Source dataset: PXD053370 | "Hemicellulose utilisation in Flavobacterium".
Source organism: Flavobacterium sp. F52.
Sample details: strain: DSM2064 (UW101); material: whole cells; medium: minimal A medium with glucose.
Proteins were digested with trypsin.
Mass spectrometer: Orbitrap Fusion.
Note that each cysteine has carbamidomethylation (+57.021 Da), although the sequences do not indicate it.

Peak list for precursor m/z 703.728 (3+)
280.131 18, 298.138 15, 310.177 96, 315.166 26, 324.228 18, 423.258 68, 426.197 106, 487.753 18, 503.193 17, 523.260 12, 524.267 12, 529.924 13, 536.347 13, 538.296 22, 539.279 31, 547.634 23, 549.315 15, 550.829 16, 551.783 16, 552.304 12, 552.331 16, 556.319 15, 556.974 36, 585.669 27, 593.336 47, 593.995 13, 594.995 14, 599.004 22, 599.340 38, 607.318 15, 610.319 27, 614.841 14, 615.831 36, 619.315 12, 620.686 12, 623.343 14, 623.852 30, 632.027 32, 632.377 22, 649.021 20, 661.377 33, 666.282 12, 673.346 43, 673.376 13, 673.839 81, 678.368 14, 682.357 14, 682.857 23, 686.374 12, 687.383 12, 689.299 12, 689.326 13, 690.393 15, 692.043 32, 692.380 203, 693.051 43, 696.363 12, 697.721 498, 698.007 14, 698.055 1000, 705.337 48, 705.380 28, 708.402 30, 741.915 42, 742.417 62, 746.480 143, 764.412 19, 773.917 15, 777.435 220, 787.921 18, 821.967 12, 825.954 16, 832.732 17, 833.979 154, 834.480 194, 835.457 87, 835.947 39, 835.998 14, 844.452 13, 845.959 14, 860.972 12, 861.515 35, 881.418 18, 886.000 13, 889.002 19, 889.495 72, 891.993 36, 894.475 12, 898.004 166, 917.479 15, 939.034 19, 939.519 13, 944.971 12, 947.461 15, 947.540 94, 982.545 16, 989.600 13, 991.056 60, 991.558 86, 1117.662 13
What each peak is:
y2 +YK	310.177
y3 +I	423.258
y4 +L	536.347
y6 +PL	746.480
y7 +D	861.515
y8 +K	989.600
y9 +Q	1117.662
y10++ +E	623.852
y11++ +H	692.380
y12++ +V	741.915
y13++ +A	777.435
y14++ +L	833.979
y15++ +Q	898.004
y15+++	599.004
y16++ +V	947.540
y16+++	632.027
y17++ +S	991.056
b3 +QSV	315.166
b5 +QL	556.319
b12++	682.357
y9-NH3++	550.829
y10-H2O++	614.841
y15-H2O++	889.002
y15-NH3++	889.495
y16-NH3++	939.034
y17-NH3++	982.545
b3-NH3	298.138
b4-NH3	426.197
b5-H2O	538.296
b5-NH3	539.279
b6-NH3	610.319
b7-H2O	708.402
b9-H2O++	487.753
b10-H2O++	551.783
b11-H2O++	615.831
b12-H2O++	673.346
b12-NH3++	673.839
b15-NH3++	835.457
b16-NH3++	891.993
precursor-H2O+++	697.721
precursor-NH3+++	698.055
int. PLL	324.228
int. HEQK	523.260
y15+++ M+1	599.340
b12++ M+1	682.857
y12++ M+1	742.417
y14++ M+1	834.480
y17++ M+1	991.558
Interpretation: QSVQLAVHEQKDPLLIYK (0.99)
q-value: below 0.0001
Precursor neutral mass: 2108.162 Da